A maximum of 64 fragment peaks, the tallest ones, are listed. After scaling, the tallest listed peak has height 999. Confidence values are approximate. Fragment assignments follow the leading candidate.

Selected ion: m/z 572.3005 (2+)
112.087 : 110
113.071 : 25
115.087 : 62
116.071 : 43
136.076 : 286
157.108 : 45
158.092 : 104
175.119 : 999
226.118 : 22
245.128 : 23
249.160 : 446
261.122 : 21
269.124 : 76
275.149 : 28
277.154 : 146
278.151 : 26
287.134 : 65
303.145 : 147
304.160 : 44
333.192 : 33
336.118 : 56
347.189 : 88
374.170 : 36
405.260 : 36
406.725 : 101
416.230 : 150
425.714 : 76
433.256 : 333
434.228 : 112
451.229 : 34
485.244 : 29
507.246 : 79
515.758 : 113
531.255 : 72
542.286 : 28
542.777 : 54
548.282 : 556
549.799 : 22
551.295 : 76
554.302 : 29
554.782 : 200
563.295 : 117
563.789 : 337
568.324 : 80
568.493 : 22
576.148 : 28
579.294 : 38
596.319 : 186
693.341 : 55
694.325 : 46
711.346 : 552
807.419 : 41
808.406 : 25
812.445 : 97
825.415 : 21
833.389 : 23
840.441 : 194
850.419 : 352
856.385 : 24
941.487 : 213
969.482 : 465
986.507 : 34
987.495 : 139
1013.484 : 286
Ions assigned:
- y_1, 175.119
- y_2, 304.160
- y_3, 451.229
- y_4, 548.282
- y_5, 711.346
- y_6 2+, 434.228
- y_7 2+, 515.758
- b_2, 277.154
- b_3, 433.256
- b_4, 596.319
- b_5 2+, 347.189
- b_6, 840.441
- b_7, 969.482
- b_7 2+, 485.244
- y_1-H2O, 157.108
- y_1-NH3, 158.092
- y_2-NH3, 287.134
- y_4-NH3, 531.255
- y_5-H2O, 693.341
- y_5-NH3, 694.325
- y_6-NH3, 850.419
- y_6-NH3 2+, 425.714
- y_7-NH3, 1013.484
- y_7-NH3 2+, 507.246
- b_3-NH3, 416.230
- b_4-NH3, 579.294
- a_2, 249.160
- a_3, 405.260
- a_4, 568.324
- a_6, 812.445
- a_7, 941.487
- p-H2O 2+, 563.295
- p-NH3 2+, 563.789
- internal PF, 245.128
- internal YP, 261.122
- internal PFE, 374.170
- imm R-NH3, 112.087
- imm Y, 136.076
ID: LYRYPFER
Certainty: 99%
Theoretical neutral mass: 1142.5873 Da
Mass error: -0.7 ppm
Explained intensity: 84%
Bond coverage: 7 of 7
Precursor neutral mass: 1142.586 Da
Order taken from the database: none

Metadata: Experimental condition: run type: standard. Fragmentation method: HCD. No biological sample was used; the peptides were synthesised.